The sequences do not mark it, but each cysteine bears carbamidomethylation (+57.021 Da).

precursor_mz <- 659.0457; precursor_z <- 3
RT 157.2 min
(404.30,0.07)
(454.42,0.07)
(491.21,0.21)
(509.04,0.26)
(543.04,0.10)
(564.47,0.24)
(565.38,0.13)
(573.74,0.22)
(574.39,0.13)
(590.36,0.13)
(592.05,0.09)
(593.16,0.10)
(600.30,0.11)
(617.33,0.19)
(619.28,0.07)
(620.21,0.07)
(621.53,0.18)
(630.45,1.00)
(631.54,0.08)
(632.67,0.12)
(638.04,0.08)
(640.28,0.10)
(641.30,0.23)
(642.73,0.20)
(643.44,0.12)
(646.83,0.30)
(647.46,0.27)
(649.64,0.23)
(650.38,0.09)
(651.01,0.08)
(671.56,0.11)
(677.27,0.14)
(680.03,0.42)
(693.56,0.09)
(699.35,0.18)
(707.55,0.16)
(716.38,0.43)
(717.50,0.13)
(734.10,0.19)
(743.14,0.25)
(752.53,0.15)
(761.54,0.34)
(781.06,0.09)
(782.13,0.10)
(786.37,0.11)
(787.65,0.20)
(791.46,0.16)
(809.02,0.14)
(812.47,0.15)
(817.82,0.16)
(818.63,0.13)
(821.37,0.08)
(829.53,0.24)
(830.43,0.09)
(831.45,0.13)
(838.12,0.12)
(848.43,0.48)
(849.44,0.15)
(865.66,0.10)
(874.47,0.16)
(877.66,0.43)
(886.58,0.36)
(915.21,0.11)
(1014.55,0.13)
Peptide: LNILYVLGQLGNSVSTVGK [confident]
Molecular formula: C89H151N23O27
Theoretical neutral mass: 1974.1150 Da
Bonds covered: 13 of 18
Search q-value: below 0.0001
Protein match: C-type lectin domain-containing protein (A0A8W8JTN7)
Position in protein: 200-218
Protein's organism: Magallana gigas
Neutral mass: 1974.115 Da
Identified fragments:
(404.30,0.07) = y4
(454.42,0.07) = b4
(491.21,0.21) = y5
(509.04,0.26) = ?
(543.04,0.10) = ?
(564.47,0.24) = b10²⁺
(565.38,0.13) = ?
(573.74,0.22) = y12²⁺
(574.39,0.13) = ?
(590.36,0.13) = y6
(592.05,0.09) = ?
(593.16,0.10) = ?
(600.30,0.11) = b5-NH3
(617.33,0.19) = b5
(619.28,0.07) = ?
(620.21,0.07) = ?
(621.53,0.18) = ?
(630.45,1.00) = y13²⁺
(631.54,0.08) = ?
(632.67,0.12) = ?
(638.04,0.08) = ?
(640.28,0.10) = ?
(641.30,0.23) = ?
(642.73,0.20) = ?
(643.44,0.12) = ?
(646.83,0.30) = ?
(647.46,0.27) = ?
(649.64,0.23) = ?
(650.38,0.09) = ?
(651.01,0.08) = ?
(671.56,0.11) = ?
(677.27,0.14) = y7
(680.03,0.42) = y14²⁺
(693.56,0.09) = b13²⁺
(699.35,0.18) = b6-NH3
(707.55,0.16) = ?
(716.38,0.43) = b6
(717.50,0.13) = b6 isotope
(734.10,0.19) = ?
(743.14,0.25) = b14²⁺
(752.53,0.15) = ?
(761.54,0.34) = y15²⁺
(781.06,0.09) = ?
(782.13,0.10) = ?
(786.37,0.11) = b15²⁺
(787.65,0.20) = ?
(791.46,0.16) = y8
(809.02,0.14) = ?
(812.47,0.15) = b7-NH3
(817.82,0.16) = ?
(818.63,0.13) = ?
(821.37,0.08) = ?
(829.53,0.24) = b7
(830.43,0.09) = b7 isotope
(831.45,0.13) = ?
(838.12,0.12) = ?
(848.43,0.48) = y9
(849.44,0.15) = y9 isotope
(865.66,0.10) = ?
(874.47,0.16) = y17²⁺
(877.66,0.43) = b17-H2O²⁺
(886.58,0.36) = b17²⁺ or b8
(915.21,0.11) = b18²⁺
(1014.55,0.13) = b9

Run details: Origin (species): Magallana gigas. Experimental condition: material: gill mitochondria; extract: phosphoprotein-enriched mitochondrial proteins. Enzyme used for proteolysis: trypsin. Fragmentation | CID. Fragment m/z values are accurate only to about 0.5.